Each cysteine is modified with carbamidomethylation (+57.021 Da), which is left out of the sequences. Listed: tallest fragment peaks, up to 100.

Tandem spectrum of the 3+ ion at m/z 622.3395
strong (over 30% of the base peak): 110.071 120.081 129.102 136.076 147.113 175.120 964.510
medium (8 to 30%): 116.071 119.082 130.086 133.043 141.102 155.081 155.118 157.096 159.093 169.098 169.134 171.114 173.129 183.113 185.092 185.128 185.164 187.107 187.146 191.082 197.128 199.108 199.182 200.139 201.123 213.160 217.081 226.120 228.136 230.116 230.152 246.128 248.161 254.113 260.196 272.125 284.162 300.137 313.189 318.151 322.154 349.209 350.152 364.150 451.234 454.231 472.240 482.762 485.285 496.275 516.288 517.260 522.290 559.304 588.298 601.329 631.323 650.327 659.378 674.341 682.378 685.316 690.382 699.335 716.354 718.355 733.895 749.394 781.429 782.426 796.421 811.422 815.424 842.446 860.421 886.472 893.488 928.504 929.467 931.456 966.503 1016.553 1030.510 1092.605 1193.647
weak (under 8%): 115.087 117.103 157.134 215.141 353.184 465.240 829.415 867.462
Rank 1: LSTPSSVTKPANSVFTTK
Probability correct: 99%
Modified residues: none | Calculated monoisotopic mass: 1863.9942 Da | Error: +1.3 ppm | Explained intensity: 37% | Protein: Zinc finger CCCH-type antiviral protein 1 (ZC3HAV1, Q7Z2W4) | Location: 589-606 | Taxon: Homo sapiens | Precursor neutral mass: 1863.997 Da | Order not shown by the fragments: L1-S2, S6-V7, S13-V14
Annotated peaks:
m/z 116.071: y_2-NH3²⁺
m/z 120.081: imm F
m/z 129.102: y_1-H2O
m/z 130.086: y_1-NH3
m/z 147.113: y_1
m/z 173.129: a_2
m/z 183.113: b_2-H2O
m/z 201.123: b_2
m/z 230.152: y_2-H2O
m/z 248.161: y_2
m/z 254.113: internal PSS-H2O
m/z 272.125: internal PSS
m/z 284.162: b_3-H2O
m/z 349.209: y_3
m/z 472.240: internal PSSVT
m/z 482.762: y_9²⁺
m/z 496.275: y_4
m/z 682.378: y_6
m/z 690.382: y_13²⁺
m/z 733.895: y_14²⁺
m/z 782.426: y_15²⁺
m/z 796.421: y_7
m/z 867.462: y_8
m/z 964.510: y_9
m/z 1092.605: y_10
m/z 1193.647: y_11

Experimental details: The specimen is from Homo sapiens. Sample details: strain: U2OS; material: cells; genotype: TMEM55B wild type-GFP expression (adenovirus); treatment: sodium arsenite; dose: 300 µM; time: 2 h; extract: GFP pull-down, gel band, chymotrypsin digest. The instrument in this experiment was Orbitrap Fusion Lumos; ions were fragmented by HCD.